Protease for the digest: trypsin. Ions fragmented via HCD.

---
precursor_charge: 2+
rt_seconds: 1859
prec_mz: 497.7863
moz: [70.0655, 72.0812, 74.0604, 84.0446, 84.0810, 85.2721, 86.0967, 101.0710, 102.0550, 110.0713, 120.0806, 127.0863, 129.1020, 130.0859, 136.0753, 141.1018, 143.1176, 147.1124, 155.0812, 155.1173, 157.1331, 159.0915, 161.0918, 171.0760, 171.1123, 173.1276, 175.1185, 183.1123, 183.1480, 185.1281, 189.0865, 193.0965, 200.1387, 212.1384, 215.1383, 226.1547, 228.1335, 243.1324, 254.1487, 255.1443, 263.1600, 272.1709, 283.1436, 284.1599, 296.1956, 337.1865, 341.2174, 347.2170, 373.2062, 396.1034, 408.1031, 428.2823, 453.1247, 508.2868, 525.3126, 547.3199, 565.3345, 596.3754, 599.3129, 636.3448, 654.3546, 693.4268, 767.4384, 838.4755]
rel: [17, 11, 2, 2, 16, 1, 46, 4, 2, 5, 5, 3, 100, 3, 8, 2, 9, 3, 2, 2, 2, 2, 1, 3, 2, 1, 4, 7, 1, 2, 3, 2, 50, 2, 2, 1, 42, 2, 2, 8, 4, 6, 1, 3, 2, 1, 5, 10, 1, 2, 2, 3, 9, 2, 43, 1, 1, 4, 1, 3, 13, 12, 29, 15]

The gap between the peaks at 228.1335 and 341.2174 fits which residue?
Spacing 113.0839 -> leucine or isoleucine (L/I), residue mass 113.0841.

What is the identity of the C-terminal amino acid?
Residue: arginine (R).

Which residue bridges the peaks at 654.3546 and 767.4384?
A difference of 113.0838 is observed; it matches leucine or isoleucine (L/I), residue mass 113.0841.

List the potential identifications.
(cam)-VAIEPGVPR (prob. 0.85)

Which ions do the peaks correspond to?
70.0655: imm(P)
72.0812: imm(V)
84.0446: imm(E-18)
86.0967: imm(L/I)
102.0550: imm(E)
127.0863: internal PG-28
129.1020: a1
155.0812: internal PG
157.1331: internal AI-28
175.1185: y1
185.1281: internal AI
200.1387: a2
215.1383: internal IE-28
228.1335: b2
243.1324: internal IE
254.1487: internal PGV
255.1443: y2-17
263.1600: y5^2
272.1709: y2
341.2174: b3
508.2868: y5-17
525.3126: y5
636.3448: y6-18
654.3546: y6
767.4384: y7
838.4755: y8